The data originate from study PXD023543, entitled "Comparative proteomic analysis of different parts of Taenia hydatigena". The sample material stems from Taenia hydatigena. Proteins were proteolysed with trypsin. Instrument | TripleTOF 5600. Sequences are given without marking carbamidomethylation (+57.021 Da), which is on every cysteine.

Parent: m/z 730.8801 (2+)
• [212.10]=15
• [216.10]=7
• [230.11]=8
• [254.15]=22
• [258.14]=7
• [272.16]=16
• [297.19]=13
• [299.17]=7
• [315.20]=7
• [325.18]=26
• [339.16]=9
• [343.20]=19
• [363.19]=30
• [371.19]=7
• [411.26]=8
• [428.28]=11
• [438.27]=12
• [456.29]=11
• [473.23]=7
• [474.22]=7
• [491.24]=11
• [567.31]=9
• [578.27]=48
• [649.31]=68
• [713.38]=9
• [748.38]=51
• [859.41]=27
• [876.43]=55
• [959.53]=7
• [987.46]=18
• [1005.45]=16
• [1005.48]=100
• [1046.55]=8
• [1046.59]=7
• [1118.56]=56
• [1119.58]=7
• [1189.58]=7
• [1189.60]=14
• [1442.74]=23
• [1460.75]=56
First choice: LGTALEQVASQSEK (99%)
Explained intensity: 88%
Cleavages seen: 9 of 13
Fragment matches: 212.10: int(GTA-H2O), 216.10: int(SQ), 230.11: int(GTA), 254.15: b3-H2O+, 258.14: y2-H2O+, 272.16: b3+, 299.17: int(QVA), 315.20: a4+, 325.18: b4-H2O+, 343.20: b4+, 363.19: y3+, 371.19: int(LEQ), 428.28: a5+, 438.27: b5-H2O+, 456.29: b5+, 473.23: y4-H2O+, 474.22: y4-NH3+, 491.24: y4+, 567.31: b6-H2O+, 578.27: y5+, 649.31: y6+, 713.38: b7+, 748.38: y7+, 859.41: y8-NH3+, 876.43: y8+, 987.46: y9-H2O+, 1005.48: y9+, 1118.56: y10+, 1189.60: y11+, 1460.75: precursor+